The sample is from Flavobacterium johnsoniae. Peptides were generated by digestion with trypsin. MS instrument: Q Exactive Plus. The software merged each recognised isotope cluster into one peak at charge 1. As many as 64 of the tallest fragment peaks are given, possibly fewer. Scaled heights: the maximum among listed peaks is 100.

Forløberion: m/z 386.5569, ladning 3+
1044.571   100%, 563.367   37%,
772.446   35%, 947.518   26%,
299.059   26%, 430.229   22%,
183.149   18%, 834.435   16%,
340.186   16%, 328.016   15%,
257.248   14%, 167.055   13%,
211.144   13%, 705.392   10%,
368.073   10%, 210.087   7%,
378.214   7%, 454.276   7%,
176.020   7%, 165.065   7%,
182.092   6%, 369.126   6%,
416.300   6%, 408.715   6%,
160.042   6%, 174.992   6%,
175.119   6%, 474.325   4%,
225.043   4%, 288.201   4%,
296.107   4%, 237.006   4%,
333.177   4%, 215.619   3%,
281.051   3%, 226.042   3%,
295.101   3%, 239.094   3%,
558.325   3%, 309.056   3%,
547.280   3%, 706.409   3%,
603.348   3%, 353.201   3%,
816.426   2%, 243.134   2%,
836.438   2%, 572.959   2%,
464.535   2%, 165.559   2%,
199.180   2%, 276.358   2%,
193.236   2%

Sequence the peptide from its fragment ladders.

The precursor appears at m/z 386.5569 with charge 3+; its neutral mass is 1156.649 Da.

y series read C-terminus first; origin at water plus a proton (19.018):
y(n) 333.177: +314.159 = a mass that would fit K + W
y(n) 430.229: +97.052 = P
y(n) 558.325: +128.096 = K
y(n) 705.392: +147.067 = F
y(n) 834.435: +129.043 = E
y(n) 947.518: +113.083 = L/I
y(n) 1044.571: +97.053 = P
Last y ion to MH+: 113.09 = L/I

Reading, N- to C-terminus: LPLEFKP<314.159> (unresolved stretches are given as masses). L stands for leucine or isoleucine, which have the same mass.

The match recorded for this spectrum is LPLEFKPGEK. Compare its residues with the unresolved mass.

GEK weighs 314.159, for the gap of 314.159.
The whole peptide comes to 1156.649 Da, against 1156.649 measured.

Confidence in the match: near certain
Identified fragments:
183.15,a2
211.14,b2
215.62,y4(2+)
243.13,int(LE)
333.18,y3
340.19,int(PLE)
353.20,y6(2+)
408.72,y7-H2O(2+)
430.23,y4
558.33,y5
705.39,y6
816.43,y7-H2O
834.44,y7
947.52,y8
1044.57,y9